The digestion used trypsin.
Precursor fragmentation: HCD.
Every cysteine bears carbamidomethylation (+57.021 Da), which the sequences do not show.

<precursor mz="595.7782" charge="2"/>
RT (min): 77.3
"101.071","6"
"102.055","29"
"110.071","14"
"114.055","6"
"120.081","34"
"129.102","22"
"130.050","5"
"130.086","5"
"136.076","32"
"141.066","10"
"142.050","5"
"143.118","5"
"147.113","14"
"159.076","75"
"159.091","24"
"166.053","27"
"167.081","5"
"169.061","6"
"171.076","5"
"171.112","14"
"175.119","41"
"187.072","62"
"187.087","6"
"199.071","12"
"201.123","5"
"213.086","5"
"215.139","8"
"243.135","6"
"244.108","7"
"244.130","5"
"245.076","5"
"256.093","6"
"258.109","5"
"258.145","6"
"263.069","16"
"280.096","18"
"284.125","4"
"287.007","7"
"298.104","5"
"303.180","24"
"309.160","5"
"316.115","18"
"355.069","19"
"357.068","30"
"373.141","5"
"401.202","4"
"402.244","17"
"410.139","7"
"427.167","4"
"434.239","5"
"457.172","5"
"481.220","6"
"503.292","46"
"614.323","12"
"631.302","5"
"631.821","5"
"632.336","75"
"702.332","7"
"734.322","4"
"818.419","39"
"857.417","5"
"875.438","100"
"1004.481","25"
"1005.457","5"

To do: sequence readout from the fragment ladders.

Precursor m/z = 595.7782, charge = 2+, neutral mass = 1189.542 Da.

Series: y; read from: C-terminus; start: water plus a proton (19.018):
y1 175.119: +156.101 = R
y2 303.180: +128.061 = Q
y3 402.244: +99.064 = V
y4 503.292: +101.048 = T
y5 632.336: +129.044 = E
y6 818.419: +186.083 = W
y7 875.438: +57.019 = G
y8 1004.481: +129.043 = E
Remainder from the last y ion to MH+: 186.07 = a gap consistent with W, or A + D, or E + G

b ions read from the N-terminal end; the starting point is a proton (1.007):
b 187.072: +186.065 = a gap consistent with W, or A + D, or E + G
b 316.115: +129.043 = E
b 373.141: +57.026 = G

What the steps support is <186.065>EGWETVQR; they leave the rest open.

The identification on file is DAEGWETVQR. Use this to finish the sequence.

DA weighs 186.064, for the gap of 186.065.
Calculated mass 1189.536 Da; observed 1189.542 Da.

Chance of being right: 99%
Interpreted peaks:
y(1) 175.12
y(2) 303.18
y(3) 402.24
y(4) 503.29
y(5) 632.34
y(6) 818.42
y(7) 875.44
y(8) 1004.48
b(2) 187.07
b(3) 316.12
b(4) 373.14
y(5)-H2O 614.32
y(6)-NH3++ 401.20
y(7)-H2O 857.42
b(2)-H2O 169.06
b(3)-H2O 298.10
a(2) 159.08
int TV 201.12
int GW 244.11
int AEG 258.11
imm Q 101.07
imm E 102.06
imm W 159.09